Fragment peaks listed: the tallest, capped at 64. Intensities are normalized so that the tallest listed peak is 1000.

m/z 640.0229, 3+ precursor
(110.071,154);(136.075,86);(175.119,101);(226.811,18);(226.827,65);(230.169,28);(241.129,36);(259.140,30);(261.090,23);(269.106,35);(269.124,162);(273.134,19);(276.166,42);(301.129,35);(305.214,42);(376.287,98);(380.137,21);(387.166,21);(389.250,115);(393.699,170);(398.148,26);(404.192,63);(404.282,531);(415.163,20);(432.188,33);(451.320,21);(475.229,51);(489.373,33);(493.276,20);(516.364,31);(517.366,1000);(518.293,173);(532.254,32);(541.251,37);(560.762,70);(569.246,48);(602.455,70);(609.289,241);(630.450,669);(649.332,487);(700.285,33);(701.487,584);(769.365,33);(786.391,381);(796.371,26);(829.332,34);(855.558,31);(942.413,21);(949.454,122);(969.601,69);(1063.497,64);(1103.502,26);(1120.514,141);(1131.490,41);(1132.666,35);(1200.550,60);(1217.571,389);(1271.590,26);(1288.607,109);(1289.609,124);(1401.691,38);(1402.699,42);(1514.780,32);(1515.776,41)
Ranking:
#1 (+304.21)-VLIAPGNYHMEITR - high, 99%
Mods: a TMTpro tag on the N-terminus | Formula: C80[13C]7H141N21[15N]2O23S | Theoretical neutral mass: 1917.0467 Da | Error: +0.1 ppm | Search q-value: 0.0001 | Protein's organism: Bdellovibrio bacteriovorus | Observed mass: 1917.047 Da
Peak assignments:
ion	m/z
Imm-H	110.071
Imm-Y	136.075
y1	175.119
y2-NH3	259.140
int ME	261.090
int HM	269.106
int PGN	269.124
int YH-CO	273.134
y2	276.166
int YH	301.129
intact tag	305.214
a1	376.287
int HME-H2O	380.137
y3	389.250
y6++	393.699
int HME	398.148
b1	404.282
int PGNY	432.188
y7++	475.229
a2	489.373
b2	517.366
y4	518.293
y8++	532.254
y9++	560.762
int PGNYH	569.246
a3	602.455
y10++	609.289
b3	630.450
y5	649.332
int PGNYHM	700.285
b4	701.487
y6-NH3	769.365
y6	786.391
b6	855.558
y7	949.454
b7	969.601
y8	1063.497
y9-NH3	1103.502
y9	1120.514
b8	1132.666
y10-NH3	1200.550
y10	1217.571
y11-NH3	1271.590
y11	1288.607
y11 isotope	1289.609
y12	1401.691
y12 isotope	1402.699
y13	1514.780
y13 isotope	1515.776

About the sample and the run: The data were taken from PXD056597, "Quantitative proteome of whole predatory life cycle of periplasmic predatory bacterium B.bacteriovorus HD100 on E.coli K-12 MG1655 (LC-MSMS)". Sample origin: Bdellovibrio bacteriovorus HD100. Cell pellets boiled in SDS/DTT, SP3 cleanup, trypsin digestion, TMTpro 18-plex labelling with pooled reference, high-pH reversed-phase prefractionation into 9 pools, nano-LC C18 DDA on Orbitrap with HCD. Protease used: trypsin. Acquired on Orbitrap Fusion Lumos.